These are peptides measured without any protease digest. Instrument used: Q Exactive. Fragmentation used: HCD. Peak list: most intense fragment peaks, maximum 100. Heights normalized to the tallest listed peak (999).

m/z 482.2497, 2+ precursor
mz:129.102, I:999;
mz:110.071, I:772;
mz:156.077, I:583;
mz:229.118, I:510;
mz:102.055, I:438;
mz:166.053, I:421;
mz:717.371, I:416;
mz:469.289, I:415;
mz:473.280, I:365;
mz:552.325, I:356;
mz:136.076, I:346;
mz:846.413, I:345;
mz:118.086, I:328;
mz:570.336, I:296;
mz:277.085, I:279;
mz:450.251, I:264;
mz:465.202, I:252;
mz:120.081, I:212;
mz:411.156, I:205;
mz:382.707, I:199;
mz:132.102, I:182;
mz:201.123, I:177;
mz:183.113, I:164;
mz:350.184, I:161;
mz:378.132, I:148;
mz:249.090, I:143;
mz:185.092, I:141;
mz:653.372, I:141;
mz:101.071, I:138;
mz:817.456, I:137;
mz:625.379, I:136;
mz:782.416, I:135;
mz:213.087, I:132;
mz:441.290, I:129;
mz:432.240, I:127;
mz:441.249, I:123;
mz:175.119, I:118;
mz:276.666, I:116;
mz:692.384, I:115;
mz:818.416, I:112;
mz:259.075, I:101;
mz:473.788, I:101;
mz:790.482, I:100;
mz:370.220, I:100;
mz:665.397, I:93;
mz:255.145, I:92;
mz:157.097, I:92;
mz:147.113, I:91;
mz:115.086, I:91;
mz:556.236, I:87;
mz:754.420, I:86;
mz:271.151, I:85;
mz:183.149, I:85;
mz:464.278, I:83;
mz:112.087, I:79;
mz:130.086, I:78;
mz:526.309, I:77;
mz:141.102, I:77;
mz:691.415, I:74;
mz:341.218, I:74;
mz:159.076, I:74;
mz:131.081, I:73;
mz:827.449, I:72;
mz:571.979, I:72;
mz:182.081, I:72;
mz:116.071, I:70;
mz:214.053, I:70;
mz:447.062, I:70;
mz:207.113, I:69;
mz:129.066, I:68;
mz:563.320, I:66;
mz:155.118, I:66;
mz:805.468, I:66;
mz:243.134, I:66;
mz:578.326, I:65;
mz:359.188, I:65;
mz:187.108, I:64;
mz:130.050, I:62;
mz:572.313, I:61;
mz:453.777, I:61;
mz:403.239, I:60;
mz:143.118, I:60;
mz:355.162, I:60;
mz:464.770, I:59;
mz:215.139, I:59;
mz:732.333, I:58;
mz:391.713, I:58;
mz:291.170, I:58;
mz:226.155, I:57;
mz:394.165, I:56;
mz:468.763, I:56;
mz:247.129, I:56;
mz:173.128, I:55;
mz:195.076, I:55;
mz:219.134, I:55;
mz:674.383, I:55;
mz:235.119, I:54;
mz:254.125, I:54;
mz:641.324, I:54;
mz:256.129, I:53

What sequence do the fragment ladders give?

The precursor's neutral mass is 962.485 Da, given m/z 482.2497 and charge 2+.

Starting from water plus a proton (19.018), the y series reads from the C-terminus:
y1 118.086: +99.068 = V
y2 247.129: +129.043 = E
y3 394.165: +147.036 = M(+15.99)
The last y ion falls 569.33 short of MH+, which corresponds to a gap, not read here

b ladder (N-terminus first), start = proton (1.007):
b2 271.151: +270.144 = a gap (could be N + R, in either order)
b3 370.220: +99.069 = V
b4 469.289: +99.069 = V
b5 570.336: +101.047 = T
b6 717.371: +147.035 = M(+15.99)
b7 846.413: +129.042 = E
Gap from the last b ion to MH+ - H2O: 99.07 = V

What the steps support is <gap 270.144>VVTM(ox)EV; they leave the rest open.

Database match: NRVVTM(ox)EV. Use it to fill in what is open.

The gap of 270.144 is NR, calculated 270.144.
The peptide's calculated mass is 962.486 Da.

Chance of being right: 0.99
Labelled peaks: 102.06 -> imm E, 112.09 -> imm R-NH3, 118.09 -> y1, 229.12 -> y2-H2O, 247.13 -> y2, 254.13 -> b2-NH3, 271.15 -> b2, 276.67 -> b5-H2O++, 350.18 -> b6-H2O++, 359.19 -> b6++, 370.22 -> b3, 378.13 -> int. TM(ox)E, 394.17 -> y3, 441.29 -> a4, 450.25 -> parent-CH4SO++, 469.29 -> b4, 552.33 -> b5-H2O, 570.34 -> b5, 653.37 -> b6-CH4SO, 717.37 -> b6, 782.42 -> b7-CH4SO, 818.42 -> a7, 846.41 -> b7